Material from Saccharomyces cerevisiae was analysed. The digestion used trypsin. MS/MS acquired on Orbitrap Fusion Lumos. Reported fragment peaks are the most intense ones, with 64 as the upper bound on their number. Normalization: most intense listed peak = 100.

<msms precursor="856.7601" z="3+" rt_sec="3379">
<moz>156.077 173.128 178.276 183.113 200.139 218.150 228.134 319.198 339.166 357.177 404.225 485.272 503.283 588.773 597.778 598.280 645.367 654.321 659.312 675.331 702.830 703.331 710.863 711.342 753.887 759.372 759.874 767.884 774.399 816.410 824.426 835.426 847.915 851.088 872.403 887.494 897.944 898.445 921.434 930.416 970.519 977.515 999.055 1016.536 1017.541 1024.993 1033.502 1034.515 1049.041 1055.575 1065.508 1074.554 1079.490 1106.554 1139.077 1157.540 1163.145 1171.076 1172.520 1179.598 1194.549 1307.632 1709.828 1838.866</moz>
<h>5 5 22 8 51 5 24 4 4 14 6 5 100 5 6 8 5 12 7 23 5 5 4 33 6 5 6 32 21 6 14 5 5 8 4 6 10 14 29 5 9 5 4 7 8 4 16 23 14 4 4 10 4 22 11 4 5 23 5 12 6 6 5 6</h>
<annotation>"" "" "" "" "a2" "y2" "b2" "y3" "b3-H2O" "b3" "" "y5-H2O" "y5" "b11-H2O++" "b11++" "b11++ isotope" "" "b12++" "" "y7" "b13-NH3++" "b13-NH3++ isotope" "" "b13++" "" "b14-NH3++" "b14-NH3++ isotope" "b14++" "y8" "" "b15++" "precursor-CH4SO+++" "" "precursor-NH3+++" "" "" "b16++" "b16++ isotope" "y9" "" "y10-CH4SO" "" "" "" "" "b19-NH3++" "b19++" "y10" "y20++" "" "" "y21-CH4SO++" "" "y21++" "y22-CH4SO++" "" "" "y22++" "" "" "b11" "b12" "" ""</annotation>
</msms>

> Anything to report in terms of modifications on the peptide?
Yes, the peptide carries deamidation on N4 and oxidation on M16.

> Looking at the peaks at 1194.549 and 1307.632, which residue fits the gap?
The gap equals 113.083 and corresponds to leucine or isoleucine (L/I), which has a residue mass of 113.084.

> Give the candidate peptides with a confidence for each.
NLEN[Deamidated]GSHLRGDINILM[Oxidation]VGDPSTAK (98%)